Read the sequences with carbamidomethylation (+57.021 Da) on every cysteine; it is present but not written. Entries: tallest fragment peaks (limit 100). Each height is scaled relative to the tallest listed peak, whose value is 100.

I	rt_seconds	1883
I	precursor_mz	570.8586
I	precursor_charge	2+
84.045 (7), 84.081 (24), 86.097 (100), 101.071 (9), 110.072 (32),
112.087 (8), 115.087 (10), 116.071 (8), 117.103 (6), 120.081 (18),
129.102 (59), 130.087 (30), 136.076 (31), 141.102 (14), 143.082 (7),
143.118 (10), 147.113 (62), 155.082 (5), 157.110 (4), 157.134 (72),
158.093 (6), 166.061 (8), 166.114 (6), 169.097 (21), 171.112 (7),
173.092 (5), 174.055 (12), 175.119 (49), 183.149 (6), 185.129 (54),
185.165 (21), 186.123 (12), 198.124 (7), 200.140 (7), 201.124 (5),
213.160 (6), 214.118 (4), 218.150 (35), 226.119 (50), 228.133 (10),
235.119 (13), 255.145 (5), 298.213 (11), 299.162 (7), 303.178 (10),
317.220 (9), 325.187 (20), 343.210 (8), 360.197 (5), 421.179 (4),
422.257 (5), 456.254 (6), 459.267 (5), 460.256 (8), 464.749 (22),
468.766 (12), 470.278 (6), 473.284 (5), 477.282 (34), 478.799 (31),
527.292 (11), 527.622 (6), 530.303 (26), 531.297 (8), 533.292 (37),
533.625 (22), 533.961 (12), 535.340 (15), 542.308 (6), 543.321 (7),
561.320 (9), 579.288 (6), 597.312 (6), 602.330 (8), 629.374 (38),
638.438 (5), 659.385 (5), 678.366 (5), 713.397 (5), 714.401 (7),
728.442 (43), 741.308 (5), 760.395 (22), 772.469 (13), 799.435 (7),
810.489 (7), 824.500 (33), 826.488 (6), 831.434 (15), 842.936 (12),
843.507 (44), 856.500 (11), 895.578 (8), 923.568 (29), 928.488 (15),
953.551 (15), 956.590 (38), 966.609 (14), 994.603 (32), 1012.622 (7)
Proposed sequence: ALIALRGEVAK 0.99
Formula: C51H93N15O14 | Precursor error: +0.0 ppm | Intensity explained: 45% | Bonds covered: 9 of 10 | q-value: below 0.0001 | Protein match: Regulatory protein (FRAAL1298, Q0RR63) | Location: 20-30
Annotated peaks: {"84.045": "imm(E-H2O)", "84.081": "imm(K-NH3)", "86.097": "imm(L/I)", "112.087": "imm(R-NH3)", "129.102": "y1-H2O", "130.087": "y1-NH3", "147.113": "y1", "157.134": "a2", "185.129": "b2", "200.140": "y2-H2O", "201.124": "y2-NH3", "218.150": "y2", "298.213": "b3", "317.220": "y3", "422.257": "y8^2", "456.254": "internal LRGE", "478.799": "y9^2", "535.340": "y10^2", "638.438": "b6", "659.385": "y6", "772.469": "y7", "824.500": "b8", "843.507": "y8", "895.578": "a9", "923.568": "b9", "956.590": "y9", "966.609": "a10", "994.603": "b10"}
Likely also present: IVPAGTALDGAR/2 at m/z 570.82, with y1 175.119, b2 213.160, y3 303.178, y6 602.330, y8 760.395, y9 831.434, y10 928.488

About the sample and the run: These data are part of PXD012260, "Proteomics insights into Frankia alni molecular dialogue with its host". Source species: Frankia alni ACN14a. Digest: trypsin. The instrument in this experiment was Q Exactive.